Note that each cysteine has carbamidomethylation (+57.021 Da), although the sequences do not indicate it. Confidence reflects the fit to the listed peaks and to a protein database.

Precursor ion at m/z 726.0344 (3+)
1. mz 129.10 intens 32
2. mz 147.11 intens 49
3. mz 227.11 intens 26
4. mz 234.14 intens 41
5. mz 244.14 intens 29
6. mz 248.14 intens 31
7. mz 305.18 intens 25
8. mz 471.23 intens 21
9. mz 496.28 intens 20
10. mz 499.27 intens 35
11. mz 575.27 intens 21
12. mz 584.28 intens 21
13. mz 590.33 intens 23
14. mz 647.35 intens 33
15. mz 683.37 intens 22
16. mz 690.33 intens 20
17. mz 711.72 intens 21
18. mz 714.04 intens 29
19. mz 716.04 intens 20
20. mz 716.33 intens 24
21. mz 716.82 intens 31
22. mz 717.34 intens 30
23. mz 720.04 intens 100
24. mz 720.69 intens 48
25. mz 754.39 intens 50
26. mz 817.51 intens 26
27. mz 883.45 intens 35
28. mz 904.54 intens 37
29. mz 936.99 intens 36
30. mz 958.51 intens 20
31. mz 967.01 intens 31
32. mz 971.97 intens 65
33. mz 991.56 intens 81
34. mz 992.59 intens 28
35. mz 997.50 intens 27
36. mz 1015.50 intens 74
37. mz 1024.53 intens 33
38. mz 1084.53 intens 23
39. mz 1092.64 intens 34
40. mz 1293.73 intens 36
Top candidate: SRPGTPSAEGGSTSSTLRAAASK (highly likely)
Mods: none | Elemental formula: C87H150N30O35 | Theoretical neutral mass: 2175.0880 Da | Precursor mass error: -3.0 ppm | Explained intensity: 51% | Cleavages seen: 9 of 22 | Protein's organism: Homo sapiens | Stretches of unproven order: S1-R2, P3-T5, P6-A8, E9-G11, S12-T13, S15-A20
Fragment matches:
m/z 129.10: y1-H2O
m/z 147.11: y1
m/z 227.11: b2-NH3
m/z 234.14: y2
m/z 244.14: b2
m/z 305.18: y3
m/z 496.28: y10^2
m/z 499.27: b5
m/z 584.28: b13-H2O^2
m/z 590.33: y12^2
m/z 720.04: parent-H2O^3
m/z 754.39: b8
m/z 904.54: y9
m/z 971.97: b21^2
m/z 991.56: y10
m/z 1015.50: b22^2

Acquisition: Sample: Homo sapiens. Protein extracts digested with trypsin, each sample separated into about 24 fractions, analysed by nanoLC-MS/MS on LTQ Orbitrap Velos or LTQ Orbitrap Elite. Spectra were acquired by HCD fragmentation.